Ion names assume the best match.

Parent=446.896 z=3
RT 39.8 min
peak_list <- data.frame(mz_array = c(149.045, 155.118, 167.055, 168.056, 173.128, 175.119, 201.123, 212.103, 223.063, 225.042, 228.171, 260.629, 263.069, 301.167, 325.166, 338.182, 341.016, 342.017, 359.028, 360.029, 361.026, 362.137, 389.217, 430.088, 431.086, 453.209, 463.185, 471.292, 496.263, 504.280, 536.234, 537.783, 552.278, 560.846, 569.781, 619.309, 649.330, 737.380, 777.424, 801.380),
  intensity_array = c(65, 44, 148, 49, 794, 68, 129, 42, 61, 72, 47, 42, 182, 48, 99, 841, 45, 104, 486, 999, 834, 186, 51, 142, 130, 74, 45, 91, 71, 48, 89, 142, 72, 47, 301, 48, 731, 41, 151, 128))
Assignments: y2 338.18; a2 173.13; y5 649.33; y9++ 569.78; internal VM(+15.99)D 362.14; internal M(+15.99)D 263.07; y6 777.42; y9-CH4SO++ 537.78; b2 201.12; y5++ 325.17; y3 453.21; y4 552.28; y8++ 496.26; y1 175.12; y6++ 389.22; y10++ 619.31; internal VK 228.17; b4 463.19
Proposed sequence: TVM(+15.99)DVKPVDYR, 99%
Mods: oxidation on M3
Chemical formula: C58H95N15O19S
Explained intensity: 52%
Protein: Replication protein A 70 kDa DNA-binding subunit (RPA1, P27694)
Protein positions: 590-600
Taxon: Homo sapiens
Neutral mass: 1337.666 Da
Order taken from the database: none

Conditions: Species of origin: Homo sapiens. Conditions of this sample: strain: NB4; material: cells; medium: RPMI-1640; method: label-free nanoLC-MS/MS, Q Exactive, Top10 HCD. Fragmentation was done with HCD.